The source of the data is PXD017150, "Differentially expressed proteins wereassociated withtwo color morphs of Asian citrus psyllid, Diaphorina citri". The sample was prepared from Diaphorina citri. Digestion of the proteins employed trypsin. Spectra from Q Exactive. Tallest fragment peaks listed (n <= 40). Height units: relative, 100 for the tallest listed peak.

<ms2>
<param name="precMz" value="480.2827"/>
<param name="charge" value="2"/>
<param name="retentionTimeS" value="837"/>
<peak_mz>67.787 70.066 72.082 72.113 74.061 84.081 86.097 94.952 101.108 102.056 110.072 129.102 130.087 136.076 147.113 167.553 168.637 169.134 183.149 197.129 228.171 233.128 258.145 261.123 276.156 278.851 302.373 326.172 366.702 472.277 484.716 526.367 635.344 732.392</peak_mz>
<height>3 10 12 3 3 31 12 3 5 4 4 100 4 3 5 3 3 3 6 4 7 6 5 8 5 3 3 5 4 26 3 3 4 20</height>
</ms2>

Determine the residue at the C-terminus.
Lysine [K].

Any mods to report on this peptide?
No modification to report.

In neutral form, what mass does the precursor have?
The value is 958.551 Da, the product of (m/z − 1.00728) and 2.

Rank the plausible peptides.
KVPYPVEK, 99%

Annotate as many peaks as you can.
70.066 is immonium P; 72.082 is immonium V; 84.081 is immonium K-NH3; 101.108 is a1; 102.056 is immonium E; 129.102 is y1-H2O; 130.087 is y1-NH3; 136.076 is immonium Y; 147.113 is y1; 228.171 is b2; 258.145 is y2-H2O; 276.156 is y2; 326.172 is int. PVE; 366.702 is y6++; 472.277 is y4; 635.344 is y5; 732.392 is y6

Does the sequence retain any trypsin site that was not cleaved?
1 found, after K1.

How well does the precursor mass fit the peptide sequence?
Theoretical m/z = 480.2817, thus error = +2.2 ppm.

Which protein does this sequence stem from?
Skin secretory protein xP2-like (LOC108252384, A0A1S4EBM6), residues 257 to 264.